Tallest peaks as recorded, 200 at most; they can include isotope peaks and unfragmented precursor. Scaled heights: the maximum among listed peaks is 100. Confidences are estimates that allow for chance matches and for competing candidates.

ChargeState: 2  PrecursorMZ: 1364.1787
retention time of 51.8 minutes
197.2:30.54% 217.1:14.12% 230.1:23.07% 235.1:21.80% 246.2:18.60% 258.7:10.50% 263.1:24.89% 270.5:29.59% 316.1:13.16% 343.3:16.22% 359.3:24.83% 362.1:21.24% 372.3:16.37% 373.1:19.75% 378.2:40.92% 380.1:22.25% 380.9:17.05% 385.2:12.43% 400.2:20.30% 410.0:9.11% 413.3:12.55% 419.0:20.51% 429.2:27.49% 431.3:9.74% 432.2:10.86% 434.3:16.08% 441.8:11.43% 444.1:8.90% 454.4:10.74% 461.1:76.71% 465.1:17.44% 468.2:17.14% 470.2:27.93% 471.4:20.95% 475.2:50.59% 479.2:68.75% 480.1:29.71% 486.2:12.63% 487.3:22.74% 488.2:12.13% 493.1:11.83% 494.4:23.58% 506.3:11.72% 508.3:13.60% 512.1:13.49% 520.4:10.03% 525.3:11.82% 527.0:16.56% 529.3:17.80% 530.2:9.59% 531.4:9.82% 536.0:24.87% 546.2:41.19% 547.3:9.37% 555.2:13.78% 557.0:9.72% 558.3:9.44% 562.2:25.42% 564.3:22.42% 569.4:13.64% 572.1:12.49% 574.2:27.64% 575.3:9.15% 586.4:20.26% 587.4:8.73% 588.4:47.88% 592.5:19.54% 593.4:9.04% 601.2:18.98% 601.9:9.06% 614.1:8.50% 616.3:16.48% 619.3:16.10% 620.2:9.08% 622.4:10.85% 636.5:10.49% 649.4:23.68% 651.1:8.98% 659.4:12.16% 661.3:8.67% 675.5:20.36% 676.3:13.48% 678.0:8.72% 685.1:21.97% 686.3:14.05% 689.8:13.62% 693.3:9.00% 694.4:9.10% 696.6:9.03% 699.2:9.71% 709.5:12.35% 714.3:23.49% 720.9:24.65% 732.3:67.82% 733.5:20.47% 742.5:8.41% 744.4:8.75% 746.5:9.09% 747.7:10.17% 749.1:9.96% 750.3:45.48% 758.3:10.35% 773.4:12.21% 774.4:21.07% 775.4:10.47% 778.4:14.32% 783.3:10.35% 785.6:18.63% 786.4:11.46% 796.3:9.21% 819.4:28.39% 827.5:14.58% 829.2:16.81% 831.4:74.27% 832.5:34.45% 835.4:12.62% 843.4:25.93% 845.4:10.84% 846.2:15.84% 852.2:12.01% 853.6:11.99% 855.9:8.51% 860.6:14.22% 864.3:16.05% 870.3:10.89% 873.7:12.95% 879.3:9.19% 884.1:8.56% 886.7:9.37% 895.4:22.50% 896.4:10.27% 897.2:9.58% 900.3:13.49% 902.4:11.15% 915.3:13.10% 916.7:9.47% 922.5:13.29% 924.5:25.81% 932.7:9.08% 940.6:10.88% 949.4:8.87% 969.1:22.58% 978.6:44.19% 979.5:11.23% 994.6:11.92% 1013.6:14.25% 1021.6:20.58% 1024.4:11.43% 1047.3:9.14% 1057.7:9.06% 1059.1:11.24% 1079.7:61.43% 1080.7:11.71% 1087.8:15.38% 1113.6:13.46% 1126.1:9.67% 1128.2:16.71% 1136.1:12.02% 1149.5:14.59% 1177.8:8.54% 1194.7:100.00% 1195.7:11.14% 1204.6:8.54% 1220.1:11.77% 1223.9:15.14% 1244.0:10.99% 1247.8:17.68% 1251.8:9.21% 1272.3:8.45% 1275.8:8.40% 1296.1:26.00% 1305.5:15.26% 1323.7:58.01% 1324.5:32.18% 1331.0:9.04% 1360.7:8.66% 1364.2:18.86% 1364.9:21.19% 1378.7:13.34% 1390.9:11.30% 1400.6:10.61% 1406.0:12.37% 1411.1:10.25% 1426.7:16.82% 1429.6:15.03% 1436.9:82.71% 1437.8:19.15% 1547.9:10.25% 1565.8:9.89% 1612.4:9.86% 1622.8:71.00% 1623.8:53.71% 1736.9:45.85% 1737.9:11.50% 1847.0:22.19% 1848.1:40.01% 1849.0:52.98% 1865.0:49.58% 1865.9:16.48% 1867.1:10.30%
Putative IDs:
#1 VYDTITGIQNGELEDTFGWTQIVK [near certain, 99%]
Modified residues: none
Chemical formula: C123H187N29O41
Matched intensity: 34%
Protein match: Branched-chain-amino-acid aminotransferase (Ccel_1877, B8I382)
Observed mass: 2726.343 Da
Marked peaks:
a2	235.1
y2	246.2
b2	263.1
y3	359.3
b3	378.2
b4	479.2
b4 iso1	480.1
y5	588.4
b5	592.5
b5 iso1	593.4
b6	693.3
b7-H2O	732.3
b7-H2O iso1	733.5
b7	750.3
y6	774.4
y6 iso1	775.4
y7	831.4
y7 iso1	832.5
b8-H2O	845.4
y8	978.6
y8 iso1	979.5
y9	1079.7
y9 iso1	1080.7
y10	1194.7
y10 iso1	1195.7
y11	1323.7
y11 iso1	1324.5
y12	1436.9
y12 iso1	1437.8
y13-H2O	1547.9
y13	1565.8
y14	1622.8
y14 iso1	1623.8
y15	1736.9
y15 iso1	1737.9
y16	1865.0
y16 iso1	1865.9

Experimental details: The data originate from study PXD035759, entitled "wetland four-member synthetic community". Sample details: organism: Ruminiclostridium cellulolyticum + Desulfovibrio vulgaris + Methanospirillum hungatei + Methanosaeta concilii; strain: H10 + Hildenborough + JF-1 + GP6; material: cells (quad-culture cell pellet); medium: modified VM medium with 10 g/L cellulose. Digestion of the proteins employed trypsin. For these measurements the instrument was LTQ Orbitrap Elite and fragmentation was done by HCD. MS2 resolution: low (0.5 m/z tolerance).